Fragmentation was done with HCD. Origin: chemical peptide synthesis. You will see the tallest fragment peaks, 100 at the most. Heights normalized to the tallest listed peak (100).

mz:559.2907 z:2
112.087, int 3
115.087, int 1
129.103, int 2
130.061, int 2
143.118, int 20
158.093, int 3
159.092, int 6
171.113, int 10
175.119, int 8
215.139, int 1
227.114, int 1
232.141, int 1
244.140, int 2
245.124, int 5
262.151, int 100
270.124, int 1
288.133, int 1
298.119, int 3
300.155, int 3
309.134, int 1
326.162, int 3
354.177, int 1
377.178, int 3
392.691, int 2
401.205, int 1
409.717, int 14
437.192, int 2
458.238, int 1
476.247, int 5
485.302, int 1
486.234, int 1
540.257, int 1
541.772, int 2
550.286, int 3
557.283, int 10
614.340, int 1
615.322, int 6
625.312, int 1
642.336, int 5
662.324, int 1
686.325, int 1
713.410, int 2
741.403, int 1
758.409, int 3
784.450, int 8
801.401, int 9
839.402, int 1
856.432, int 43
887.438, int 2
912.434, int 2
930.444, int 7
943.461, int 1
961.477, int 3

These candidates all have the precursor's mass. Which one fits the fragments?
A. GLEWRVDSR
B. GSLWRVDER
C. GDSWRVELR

A; GLEWRVDSR.

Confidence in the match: 0.99
Peak labels:
* 112.087 = imm. R-NH3
* 143.118 = a2
* 158.093 = y1-NH3
* 159.092 = imm. W
* 171.113 = b2
* 175.119 = y1
* 244.140 = y2-H2O
* 245.124 = y2-NH3
* 262.151 = y2
* 300.155 = b3
* 377.178 = y3
* 401.205 = y6-NH3++
* 409.717 = y6++
* 458.238 = y4-H2O
* 476.247 = y4
* 486.234 = b4
* 550.286 = parent-H2O++
* 557.283 = int WRVD
* 614.340 = y5-H2O
* 615.322 = y5-NH3
* 625.312 = b5-NH3
* 642.336 = b5
* 713.410 = a6
* 741.403 = b6
* 801.401 = y6-NH3
* 839.402 = b7-NH3
* 856.432 = b7
* 930.444 = y7-NH3
* 943.461 = b8